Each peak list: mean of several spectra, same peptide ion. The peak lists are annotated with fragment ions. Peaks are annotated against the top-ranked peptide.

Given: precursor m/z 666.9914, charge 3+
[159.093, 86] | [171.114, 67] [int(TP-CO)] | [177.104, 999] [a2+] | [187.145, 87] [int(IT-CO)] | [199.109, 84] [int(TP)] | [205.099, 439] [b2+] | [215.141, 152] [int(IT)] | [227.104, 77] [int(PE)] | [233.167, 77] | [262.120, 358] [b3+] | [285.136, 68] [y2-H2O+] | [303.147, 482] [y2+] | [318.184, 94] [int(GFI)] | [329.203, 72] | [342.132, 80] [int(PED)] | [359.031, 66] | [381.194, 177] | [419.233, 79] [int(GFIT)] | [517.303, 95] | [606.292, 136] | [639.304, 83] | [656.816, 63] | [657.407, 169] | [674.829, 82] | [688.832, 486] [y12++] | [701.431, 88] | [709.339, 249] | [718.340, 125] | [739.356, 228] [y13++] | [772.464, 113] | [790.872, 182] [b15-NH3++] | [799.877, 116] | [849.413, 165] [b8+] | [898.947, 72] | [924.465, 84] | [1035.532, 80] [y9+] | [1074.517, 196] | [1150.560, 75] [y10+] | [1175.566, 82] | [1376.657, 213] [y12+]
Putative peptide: GFGFITPEDGSKDVFVHF 0.90
Taxon: Escherichia coli

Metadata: The material is from Escherichia coli. The fragments were produced by HCD.